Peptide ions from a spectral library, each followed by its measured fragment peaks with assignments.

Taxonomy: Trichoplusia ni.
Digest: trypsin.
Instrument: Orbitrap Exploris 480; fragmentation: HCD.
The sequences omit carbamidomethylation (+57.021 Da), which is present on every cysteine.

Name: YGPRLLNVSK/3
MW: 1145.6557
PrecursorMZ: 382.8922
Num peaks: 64
120.081 2
129.102 16 y1-H2O
130.086 8 y1-NH3
136.076 100 imm Y
137.073 1
147.044 12
147.113 13 y1
148.076 4
159.076 2
185.165 3
186.123 2 int(NV-CO)
193.097 7 a2
197.128 2
214.118 3 int(NV)
216.134 7 y2-H2O
221.092 5 b2
234.145 20 y2
254.161 1 int(PR)
255.181 2
280.172 3
297.690 1
303.216 1
303.690 3
311.182 2 int(GPR)
317.688 3
326.202 1
333.213 4 y3
336.713 6
353.225 2
355.281 4
361.738 3
396.273 2
447.256 4 y4
452.334 1
455.279 3 y8-NH3²⁺
463.792 10 y8²⁺
474.248 2 b4
474.787 2
483.298 2 y9-H2O²⁺
483.796 3 y9-NH3²⁺
492.303 34 y9²⁺
492.347 2
509.355 2
532.286 1
537.352 4
554.382 1
560.343 1 y5
594.371 7 int(PRLLN)
603.317 2
651.394 16
665.445 6
693.442 3 int(PRLLNV)
700.421 2 b6
704.371 2
722.466 11
750.460 8
780.476 3
809.500 3
814.457 3 b7
819.494 2
820.479 1
837.496 6
855.506 2
882.934 1
Match probability: 0.99